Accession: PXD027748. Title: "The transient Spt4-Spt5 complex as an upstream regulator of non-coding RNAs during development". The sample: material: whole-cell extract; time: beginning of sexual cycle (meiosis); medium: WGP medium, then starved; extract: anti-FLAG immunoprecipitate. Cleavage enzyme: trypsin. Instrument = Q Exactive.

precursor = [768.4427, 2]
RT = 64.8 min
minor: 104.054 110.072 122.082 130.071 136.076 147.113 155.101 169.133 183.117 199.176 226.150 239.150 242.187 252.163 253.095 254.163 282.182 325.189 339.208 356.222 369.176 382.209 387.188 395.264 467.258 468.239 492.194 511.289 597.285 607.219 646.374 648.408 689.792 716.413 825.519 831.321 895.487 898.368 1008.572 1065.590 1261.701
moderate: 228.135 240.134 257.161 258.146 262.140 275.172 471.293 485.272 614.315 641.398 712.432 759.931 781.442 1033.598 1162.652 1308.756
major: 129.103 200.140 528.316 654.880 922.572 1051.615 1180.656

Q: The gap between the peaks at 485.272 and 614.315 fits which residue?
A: The residue mass of glutamate (E) is 129.043, which matches the gap of 129.043.

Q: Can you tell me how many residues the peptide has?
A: 14 amino acid residues.

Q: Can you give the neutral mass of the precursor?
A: 1534.871 Da. Working: subtract the proton mass 1.00728 from the m/z, then multiply by 2.

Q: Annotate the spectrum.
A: 147.113 y1+ +K, 275.172 y2+ +Q, 471.293 y4+ +PV, 528.316 y5+ +G, 641.398 y6+ +I, 712.432 y7+ +A, 825.519 y8+ +L, 922.572 y9+ +P, 1051.615 y10+ +E, 1180.656 y11+ +E, 1308.756 y12+ +K, 654.880 y12++, 228.135 b2+ +NL, 485.272 b4+ +KE, 614.315 b5+ +E, 895.487 b8+ +PLA, 1008.572 b9+ +I, 1065.590 b10+ +G, 1162.652 b11+ +P, 129.103 y1-H2O+, 257.161 y2-H2O+, 258.146 y2-NH3+, 511.289 y5-NH3+, 1033.598 y10-H2O+, 467.258 b4-H2O+, 597.285 b5-NH3+, 200.140 a2+, 759.931 p-NH3++, 242.187 int LK, 282.182 int PLA, 325.189 int PVQ, 369.176 int KEE-H2O, 382.209 int GPVQ, 387.188 int KEE, 395.264 int PLAI

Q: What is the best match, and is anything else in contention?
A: NLKEEPLAIGPVQK (confident)

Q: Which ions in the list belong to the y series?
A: y1, y2, y4, y5, y6, y7, y8, y9, y10, y11 and y12.

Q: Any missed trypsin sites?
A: Yes: after K3 (1 in all).